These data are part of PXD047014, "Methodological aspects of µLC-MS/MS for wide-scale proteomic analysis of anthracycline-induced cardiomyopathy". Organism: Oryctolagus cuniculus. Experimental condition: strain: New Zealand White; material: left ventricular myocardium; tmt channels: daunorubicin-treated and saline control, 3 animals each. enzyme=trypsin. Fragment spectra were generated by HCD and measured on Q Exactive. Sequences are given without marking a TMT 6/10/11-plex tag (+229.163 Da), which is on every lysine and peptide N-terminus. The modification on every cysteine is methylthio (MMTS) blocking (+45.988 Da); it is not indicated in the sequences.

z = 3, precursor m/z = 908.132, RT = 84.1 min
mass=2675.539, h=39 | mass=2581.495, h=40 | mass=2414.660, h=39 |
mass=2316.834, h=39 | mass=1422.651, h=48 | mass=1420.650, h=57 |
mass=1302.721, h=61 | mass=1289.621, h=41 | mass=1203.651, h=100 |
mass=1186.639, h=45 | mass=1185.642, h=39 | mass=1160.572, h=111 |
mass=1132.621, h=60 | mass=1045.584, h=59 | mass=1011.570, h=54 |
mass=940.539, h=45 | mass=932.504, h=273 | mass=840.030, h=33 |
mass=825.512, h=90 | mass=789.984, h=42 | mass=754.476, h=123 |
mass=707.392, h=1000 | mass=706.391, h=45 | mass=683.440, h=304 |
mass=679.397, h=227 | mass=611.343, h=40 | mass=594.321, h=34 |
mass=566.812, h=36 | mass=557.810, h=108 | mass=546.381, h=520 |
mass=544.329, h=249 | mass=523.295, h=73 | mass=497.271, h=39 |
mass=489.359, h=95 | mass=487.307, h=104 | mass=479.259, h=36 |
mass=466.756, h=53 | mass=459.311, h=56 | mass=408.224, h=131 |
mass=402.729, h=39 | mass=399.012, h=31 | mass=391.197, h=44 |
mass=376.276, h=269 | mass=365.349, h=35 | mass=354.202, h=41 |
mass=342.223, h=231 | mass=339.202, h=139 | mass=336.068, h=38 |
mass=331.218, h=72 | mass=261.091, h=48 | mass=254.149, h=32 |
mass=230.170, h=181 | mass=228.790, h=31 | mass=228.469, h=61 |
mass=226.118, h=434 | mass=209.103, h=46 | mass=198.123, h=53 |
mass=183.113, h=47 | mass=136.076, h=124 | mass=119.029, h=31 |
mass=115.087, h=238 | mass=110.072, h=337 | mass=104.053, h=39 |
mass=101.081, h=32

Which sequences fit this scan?
TGVGYPQLSAVMECADAAHGLK (0.99)

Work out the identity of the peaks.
[(104.053, "Imm-M"), (110.072, "Imm-H"), (136.076, "Imm-Y"), (198.123, "int. PQ-CO"), (209.103, "int. AH"), (226.118, "int. PQ"), (230.170, "cleaved tag"), (261.091, "int. ME"), (331.218, "b1"), (336.068, "int. CAD"), (339.202, "int. PQL"), (342.223, "y4 2+"), (376.276, "y1"), (459.311, "a3"), (487.307, "b3"), (489.359, "y2"), (497.271, "int. PQLSA"), (544.329, "b4"), (546.381, "y3"), (679.397, "a5"), (683.440, "y4"), (707.392, "b5"), (754.476, "y5"), (825.512, "y6"), (932.504, "b7"), (940.539, "y7"), (1011.570, "y8"), (1045.584, "b8"), (1132.621, "b9"), (1160.572, "y9"), (1185.642, "b10-H2O"), (1186.639, "b10-NH3"), (1203.651, "b10"), (1289.621, "y10"), (1302.721, "b11"), (1420.650, "y11")]

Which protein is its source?
GMP reductase (GMPR2, A0A5F9DB17), residues 193 to 214.

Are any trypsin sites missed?
No missed cleavages.